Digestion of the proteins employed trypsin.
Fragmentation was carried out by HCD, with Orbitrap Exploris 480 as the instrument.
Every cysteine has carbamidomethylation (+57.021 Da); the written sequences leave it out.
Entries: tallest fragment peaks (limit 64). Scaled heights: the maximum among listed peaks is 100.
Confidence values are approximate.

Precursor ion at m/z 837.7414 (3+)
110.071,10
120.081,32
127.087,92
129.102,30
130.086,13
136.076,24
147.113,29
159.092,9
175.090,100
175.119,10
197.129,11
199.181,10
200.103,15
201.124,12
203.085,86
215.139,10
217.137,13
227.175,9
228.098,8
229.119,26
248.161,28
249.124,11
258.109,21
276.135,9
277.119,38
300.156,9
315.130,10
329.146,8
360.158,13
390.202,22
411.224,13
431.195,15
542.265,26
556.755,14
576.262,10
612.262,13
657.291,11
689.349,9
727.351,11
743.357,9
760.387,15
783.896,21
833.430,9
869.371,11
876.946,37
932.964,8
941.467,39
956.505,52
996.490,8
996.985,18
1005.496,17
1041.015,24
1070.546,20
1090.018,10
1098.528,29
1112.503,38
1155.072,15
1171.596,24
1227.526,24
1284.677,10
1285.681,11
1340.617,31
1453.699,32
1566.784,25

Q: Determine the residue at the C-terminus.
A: K = lysine.

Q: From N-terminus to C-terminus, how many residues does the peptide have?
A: 22 residues.

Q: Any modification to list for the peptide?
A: None to report.

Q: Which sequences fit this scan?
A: AMLDAQESVIILDSRPDDMYTK
ID confidence: 0.99
Alternative assignments: none found

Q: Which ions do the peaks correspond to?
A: y1-H2O = 129.102 | y1-NH3 = 130.086 | imm(Y) = 136.076 | y1 = 147.113 | a2 = 175.090 | int II-CO = 199.181 | int AQ = 200.103 | int LD-CO = 201.124 | b2 = 203.085 | int II = 227.175 | int LD = 229.119 | y2 = 248.161 | int QE = 258.109 | int LDA = 300.156 | int DAQ = 315.130 | y5 2+ = 329.146 | int MLD = 360.158 | y3 = 411.224 | b4 = 431.195 | y4 = 542.265 | y9 2+ = 556.755 | y5 = 657.291 | y12 2+ = 727.351 | y13 2+ = 783.896 | y14 2+ = 833.430 | y7 = 869.371 | y15 2+ = 876.946 | y16 2+ = 941.467 | y17-H2O 2+ = 996.490 | y17-NH3 2+ = 996.985 | y17 2+ = 1005.496 | y18 2+ = 1041.015 | y19-NH3 2+ = 1090.018 | y19 2+ = 1098.528 | y9 = 1112.503 | y20 2+ = 1155.072 | b11 = 1171.596 | y10 = 1227.526 | b12 = 1284.677 | b12 isotope = 1285.681 | y11 = 1340.617 | y12 = 1453.699 | y13 = 1566.784

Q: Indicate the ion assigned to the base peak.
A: The peak at m/z 175.090 is assigned to a2, which represents the first 2 residues (AM), charge 1+, minus CO.